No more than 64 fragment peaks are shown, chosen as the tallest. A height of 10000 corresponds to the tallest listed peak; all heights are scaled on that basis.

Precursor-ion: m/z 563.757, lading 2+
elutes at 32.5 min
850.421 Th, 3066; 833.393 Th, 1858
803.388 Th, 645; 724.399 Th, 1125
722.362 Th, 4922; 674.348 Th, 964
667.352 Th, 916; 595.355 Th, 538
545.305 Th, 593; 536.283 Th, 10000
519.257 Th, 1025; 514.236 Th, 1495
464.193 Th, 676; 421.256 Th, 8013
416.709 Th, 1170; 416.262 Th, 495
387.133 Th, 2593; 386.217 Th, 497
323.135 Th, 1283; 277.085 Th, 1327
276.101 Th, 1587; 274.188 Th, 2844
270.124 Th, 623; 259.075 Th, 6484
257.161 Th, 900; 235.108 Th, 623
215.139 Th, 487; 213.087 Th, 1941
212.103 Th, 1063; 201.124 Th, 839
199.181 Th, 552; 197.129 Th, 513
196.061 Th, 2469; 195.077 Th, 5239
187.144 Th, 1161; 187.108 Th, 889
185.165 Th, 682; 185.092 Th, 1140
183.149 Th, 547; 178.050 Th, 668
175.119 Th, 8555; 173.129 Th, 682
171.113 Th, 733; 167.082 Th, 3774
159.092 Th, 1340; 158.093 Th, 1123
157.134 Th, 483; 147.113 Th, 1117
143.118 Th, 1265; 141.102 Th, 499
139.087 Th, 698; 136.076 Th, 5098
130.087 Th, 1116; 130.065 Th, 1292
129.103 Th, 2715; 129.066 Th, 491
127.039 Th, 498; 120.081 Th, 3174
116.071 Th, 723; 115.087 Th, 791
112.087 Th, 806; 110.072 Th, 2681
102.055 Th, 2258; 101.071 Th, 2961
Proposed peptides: {"EM[Oxidation]QWDFVR": "confident"}
Mods: oxidation on M2
Chemical formula: C50H71N13O15S
Calculated monoisotopic mass: 1125.4913 Da
Explained intensity: 57%
Backbone bonds with an ion: 6 of 7
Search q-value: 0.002
Ions assigned: 175.12: y1 | 274.19: y2 | 421.26: y3 | 536.28: y4 | 722.36: y5 | 850.42: y6 | 277.09: b2 | 158.09: y1-NH3 | 257.16: y2-NH3 | 519.26: y4-NH3 | 833.39: y6-NH3 | 416.71: y6-H2O^2 | 213.09: b2-CH4SO | 259.08: b2-H2O | 387.13: b3-H2O | 102.06: a1 | 276.10: int M[Oxidation]Q | 101.07: immonium Q | 112.09: immonium R-NH3 | 120.08: immonium F | 159.09: immonium W

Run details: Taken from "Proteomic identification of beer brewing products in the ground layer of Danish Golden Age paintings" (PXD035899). Palaeoproteomic analysis of the ground layer of canvas paintings from the Danish Golden Age, to identify the protein-based materials used. Samples from ten paintings were digested and measured by LC-MS/MS alongside laboratory blanks, and the data were also processed with a metabolomics workflow. Experimental condition: material: painting ground layer (canvas). Peptides were produced with trypsin as the protease. MS2 spectra: HCD, acquired on Q Exactive HF.